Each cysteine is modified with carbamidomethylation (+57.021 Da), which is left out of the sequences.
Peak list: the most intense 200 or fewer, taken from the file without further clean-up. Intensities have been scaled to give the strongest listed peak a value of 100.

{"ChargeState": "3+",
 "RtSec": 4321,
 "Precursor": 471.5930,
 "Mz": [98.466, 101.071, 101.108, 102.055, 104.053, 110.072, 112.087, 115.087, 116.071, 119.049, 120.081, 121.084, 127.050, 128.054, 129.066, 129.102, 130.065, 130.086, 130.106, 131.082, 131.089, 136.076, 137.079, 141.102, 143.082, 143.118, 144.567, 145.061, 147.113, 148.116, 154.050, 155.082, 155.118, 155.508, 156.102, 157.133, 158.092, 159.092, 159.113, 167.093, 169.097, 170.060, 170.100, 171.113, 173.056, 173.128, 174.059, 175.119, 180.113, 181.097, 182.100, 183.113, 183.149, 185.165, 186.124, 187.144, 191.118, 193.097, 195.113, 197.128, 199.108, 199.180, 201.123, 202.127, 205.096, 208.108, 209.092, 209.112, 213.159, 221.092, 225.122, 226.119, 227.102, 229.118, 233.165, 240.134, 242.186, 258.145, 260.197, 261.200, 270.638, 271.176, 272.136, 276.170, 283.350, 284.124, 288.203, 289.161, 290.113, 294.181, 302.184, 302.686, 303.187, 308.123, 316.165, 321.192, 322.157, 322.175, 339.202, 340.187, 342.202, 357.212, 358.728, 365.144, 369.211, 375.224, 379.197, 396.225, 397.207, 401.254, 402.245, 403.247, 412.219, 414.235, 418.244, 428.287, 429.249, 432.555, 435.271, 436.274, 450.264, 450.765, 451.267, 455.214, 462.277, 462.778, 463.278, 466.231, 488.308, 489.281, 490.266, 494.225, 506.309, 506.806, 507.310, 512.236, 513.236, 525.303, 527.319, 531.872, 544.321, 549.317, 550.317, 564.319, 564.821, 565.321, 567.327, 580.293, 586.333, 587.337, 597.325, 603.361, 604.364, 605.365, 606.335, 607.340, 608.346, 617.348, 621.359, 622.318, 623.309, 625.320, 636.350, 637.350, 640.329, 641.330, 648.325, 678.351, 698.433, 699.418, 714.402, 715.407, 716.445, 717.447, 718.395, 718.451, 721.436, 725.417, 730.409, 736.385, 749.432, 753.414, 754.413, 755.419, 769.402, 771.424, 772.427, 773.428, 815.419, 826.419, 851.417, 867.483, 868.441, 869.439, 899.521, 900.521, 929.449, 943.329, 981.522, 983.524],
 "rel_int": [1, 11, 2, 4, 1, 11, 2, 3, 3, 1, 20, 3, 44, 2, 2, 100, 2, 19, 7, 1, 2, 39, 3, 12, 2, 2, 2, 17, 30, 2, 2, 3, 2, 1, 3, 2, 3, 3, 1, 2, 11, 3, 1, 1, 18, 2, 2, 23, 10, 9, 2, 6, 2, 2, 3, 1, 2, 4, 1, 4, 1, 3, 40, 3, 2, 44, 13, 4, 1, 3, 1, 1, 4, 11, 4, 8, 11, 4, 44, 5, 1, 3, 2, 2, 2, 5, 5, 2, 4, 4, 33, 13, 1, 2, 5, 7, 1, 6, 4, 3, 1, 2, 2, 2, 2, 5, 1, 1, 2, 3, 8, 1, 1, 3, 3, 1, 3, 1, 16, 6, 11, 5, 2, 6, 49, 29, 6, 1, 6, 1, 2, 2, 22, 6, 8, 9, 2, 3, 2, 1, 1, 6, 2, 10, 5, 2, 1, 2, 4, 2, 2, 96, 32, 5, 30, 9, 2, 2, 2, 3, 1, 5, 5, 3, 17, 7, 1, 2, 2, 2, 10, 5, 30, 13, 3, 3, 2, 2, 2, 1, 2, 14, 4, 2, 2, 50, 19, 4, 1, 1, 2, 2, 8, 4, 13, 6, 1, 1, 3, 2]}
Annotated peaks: y1 +K at 147.113; y2 +I at 260.197; y3 +D at 375.224; y4 +L at 488.308; y5 +E at 617.348; y6 +P at 714.402; y7 +G at 771.424; y8 +K at 899.521; y8^2+ at 450.264; y10^2+ +DI at 564.319; b2 +GD at 173.056; y1-H2O at 129.102; y1-NH3 at 130.086; y2-H2O at 242.186; y3-H2O at 357.212; y7-H2O at 753.414; b6-NH3 at 625.320; a2 at 145.061; a3 at 258.145; internal-GPE at 284.124; internal-PEL-H2O at 322.175; internal-PEL at 340.187; internal-IDI at 342.202; internal-GPEL at 397.207; internal-KGPE at 412.219; internal-DIKG at 414.235; internal-PELD at 455.214; imm(K) at 101.108; imm(E) at 102.055; y1-H2O 13C at 130.106; y1-NH3 13C at 131.089; y1 13C at 148.116; b2 13C at 174.059; y2 13C at 261.200; y8^2+ 13C at 450.765; y8^2+ 13C2 at 451.267; y10^2+ 13C at 564.821; y10^2+ 13C2 at 565.321; y6 13C at 715.407; y7-H2O 13C at 754.413; y7-H2O 13C2 at 755.419; y7 13C at 772.427; y7 13C2 at 773.428; y8 13C at 900.521
Putative IDs: {"GDIDIKGPELDIK": "99%"}
Molecular formula: C62H105N15O22 | Precursor mass error: +0.9 ppm | Bond coverage: 10 of 12 | Source protein: PDZ domain-containing protein (A0A8P4KK15) | Protein's organism: Dicentrarchus labrax | Neutral mass: 1411.757 Da | Residues the ladder does not order: G1-D2, D4-I5

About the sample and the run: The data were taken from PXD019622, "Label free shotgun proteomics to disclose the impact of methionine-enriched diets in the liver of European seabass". This one is from Dicentrarchus labrax. Experimental condition: material: liver; time: 85 days of feeding. The protease used was trypsin. Measurements were performed with Q Exactive as the instrument.